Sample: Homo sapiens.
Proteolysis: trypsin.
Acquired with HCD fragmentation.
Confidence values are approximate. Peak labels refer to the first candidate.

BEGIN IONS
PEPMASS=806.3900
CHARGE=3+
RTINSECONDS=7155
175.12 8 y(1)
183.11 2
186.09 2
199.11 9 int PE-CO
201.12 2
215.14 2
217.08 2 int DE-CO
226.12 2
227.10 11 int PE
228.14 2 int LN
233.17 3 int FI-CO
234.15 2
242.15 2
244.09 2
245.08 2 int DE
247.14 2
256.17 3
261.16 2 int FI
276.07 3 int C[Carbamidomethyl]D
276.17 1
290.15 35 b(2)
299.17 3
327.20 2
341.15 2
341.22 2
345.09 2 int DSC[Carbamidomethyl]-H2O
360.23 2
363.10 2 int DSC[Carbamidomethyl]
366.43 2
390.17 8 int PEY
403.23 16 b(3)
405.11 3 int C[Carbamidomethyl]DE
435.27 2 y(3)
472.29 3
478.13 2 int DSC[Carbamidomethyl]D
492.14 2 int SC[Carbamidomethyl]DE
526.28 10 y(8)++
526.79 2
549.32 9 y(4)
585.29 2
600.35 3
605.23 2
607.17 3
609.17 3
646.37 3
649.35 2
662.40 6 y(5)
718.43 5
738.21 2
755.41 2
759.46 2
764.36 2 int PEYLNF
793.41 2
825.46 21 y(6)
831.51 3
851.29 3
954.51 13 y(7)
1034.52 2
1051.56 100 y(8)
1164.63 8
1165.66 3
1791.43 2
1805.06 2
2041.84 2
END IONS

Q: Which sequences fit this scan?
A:
#1 [Carbamyl]-VFIMDSC[Carbamidomethyl]DELIPEYLNFIR (0.99)

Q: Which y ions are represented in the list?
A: y1, y3, y4, y5, y6, y7 and y8.

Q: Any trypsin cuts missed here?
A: None.

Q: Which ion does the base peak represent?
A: m/z 1051.56 corresponds to y(8), i.e. the last 8 residues (PEYLNFIR), charge 1+.

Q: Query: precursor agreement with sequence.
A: Referenced to the computed m/z of 806.3887, the error is +1.6 ppm.